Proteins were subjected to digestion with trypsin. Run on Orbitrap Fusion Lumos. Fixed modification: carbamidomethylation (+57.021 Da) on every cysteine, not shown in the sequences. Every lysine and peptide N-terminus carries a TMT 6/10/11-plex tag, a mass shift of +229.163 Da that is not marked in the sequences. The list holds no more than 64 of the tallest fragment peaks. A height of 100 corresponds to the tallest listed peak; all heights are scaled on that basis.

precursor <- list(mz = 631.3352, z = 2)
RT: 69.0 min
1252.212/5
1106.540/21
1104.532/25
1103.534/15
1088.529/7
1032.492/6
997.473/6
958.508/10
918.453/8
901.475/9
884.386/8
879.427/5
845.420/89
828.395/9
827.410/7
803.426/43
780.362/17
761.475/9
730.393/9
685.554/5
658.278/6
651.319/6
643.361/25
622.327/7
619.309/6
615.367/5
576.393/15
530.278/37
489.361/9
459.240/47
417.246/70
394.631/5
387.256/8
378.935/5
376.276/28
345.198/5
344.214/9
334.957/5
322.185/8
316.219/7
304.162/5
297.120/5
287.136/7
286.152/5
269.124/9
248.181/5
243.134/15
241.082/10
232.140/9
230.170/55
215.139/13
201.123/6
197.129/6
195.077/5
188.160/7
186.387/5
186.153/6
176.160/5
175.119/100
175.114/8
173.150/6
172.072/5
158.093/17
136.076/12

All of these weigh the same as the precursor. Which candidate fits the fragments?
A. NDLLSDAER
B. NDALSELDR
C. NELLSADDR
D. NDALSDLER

Candidate D.

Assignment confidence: firm, 99%
Ion assignments: 158.093 = y1-NH3; 175.119 = y1; 201.123 = LS internal; 215.139 = LE-CO internal; 230.170 = tag ion; 243.134 = LE internal; 286.152 = y2-H2O; 287.136 = y2-NH3; 304.162 = y2; 316.219 = a1; 344.214 = b1; 417.246 = y3; 459.240 = b2; 530.278 = b3; 615.367 = a4; 619.309 = y5; 622.327 = prec-H2O²⁺; 643.361 = b4; 730.393 = b5; 803.426 = y7; 827.410 = b6-H2O; 828.395 = b6-NH3; 845.420 = b6; 918.453 = y8; 958.508 = b7